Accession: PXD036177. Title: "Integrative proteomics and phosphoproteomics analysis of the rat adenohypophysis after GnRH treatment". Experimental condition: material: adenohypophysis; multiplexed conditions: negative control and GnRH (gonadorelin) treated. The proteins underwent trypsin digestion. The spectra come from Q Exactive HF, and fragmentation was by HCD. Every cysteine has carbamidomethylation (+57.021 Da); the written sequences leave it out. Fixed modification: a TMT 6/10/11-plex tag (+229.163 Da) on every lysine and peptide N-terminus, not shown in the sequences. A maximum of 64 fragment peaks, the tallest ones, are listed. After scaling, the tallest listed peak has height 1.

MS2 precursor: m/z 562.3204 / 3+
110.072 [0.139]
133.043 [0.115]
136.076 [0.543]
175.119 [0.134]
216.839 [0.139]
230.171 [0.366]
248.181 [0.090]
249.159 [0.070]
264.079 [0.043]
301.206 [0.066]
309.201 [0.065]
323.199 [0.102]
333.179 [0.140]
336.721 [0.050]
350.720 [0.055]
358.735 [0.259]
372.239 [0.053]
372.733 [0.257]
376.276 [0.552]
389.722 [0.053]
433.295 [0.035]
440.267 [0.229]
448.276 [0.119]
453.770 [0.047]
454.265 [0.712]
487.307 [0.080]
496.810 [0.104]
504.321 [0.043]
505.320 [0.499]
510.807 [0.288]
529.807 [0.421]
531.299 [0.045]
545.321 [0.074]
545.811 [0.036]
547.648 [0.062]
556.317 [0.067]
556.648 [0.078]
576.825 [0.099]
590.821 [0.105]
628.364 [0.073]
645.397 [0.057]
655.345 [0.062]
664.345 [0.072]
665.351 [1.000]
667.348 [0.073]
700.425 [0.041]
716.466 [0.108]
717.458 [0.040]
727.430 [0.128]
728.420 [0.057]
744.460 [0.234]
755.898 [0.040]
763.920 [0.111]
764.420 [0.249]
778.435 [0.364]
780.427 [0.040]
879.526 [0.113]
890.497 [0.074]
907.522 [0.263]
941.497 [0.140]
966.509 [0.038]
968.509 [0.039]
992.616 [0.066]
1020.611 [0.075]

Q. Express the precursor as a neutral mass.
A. Subtract 1.00728 from the m/z and multiply the result by 3: 1683.939 Da.

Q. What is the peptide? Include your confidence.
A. RGTTVYLCEK
Reliability: 99%

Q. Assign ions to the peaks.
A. 376.276 (y1) | 505.320 (y2) | 665.351 (y3) | 333.179 (y3²⁺) | 778.435 (y4) | 389.722 (y4²⁺) | 941.497 (y5) | 323.199 (b4²⁺) | 744.460 (b5) | 372.733 (b5²⁺) | 907.522 (b6) | 454.265 (b6²⁺) | 1020.611 (b7) | 510.807 (b7²⁺) | 590.821 (b8²⁺) | 655.345 (b9²⁺) | 487.307 (y2-H2O) | 628.364 (b4-NH3) | 727.430 (b5-NH3) | 890.497 (b6-NH3) | 716.466 (a5) | 879.526 (a6) | 992.616 (a7) | 556.317 (precursor-H2O³⁺) | 556.648 (precursor-NH3³⁺) | 133.043 (imm(C(cam))) | 136.076 (imm(Y)) | 230.171 (intact tag)

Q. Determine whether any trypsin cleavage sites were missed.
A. 1 missed: after R1.

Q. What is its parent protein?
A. DIS3 homolog, exosome endoribonuclease and 3'-5' exoribonuclease (Dis3, F7EPZ4), residues 594 to 603.

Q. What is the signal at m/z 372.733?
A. m/z 372.733 is assigned as b5²⁺, that is, the first 5 residues (RGTTV), charge 2+.

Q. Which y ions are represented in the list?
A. y1, y2, y3, y4 and y5.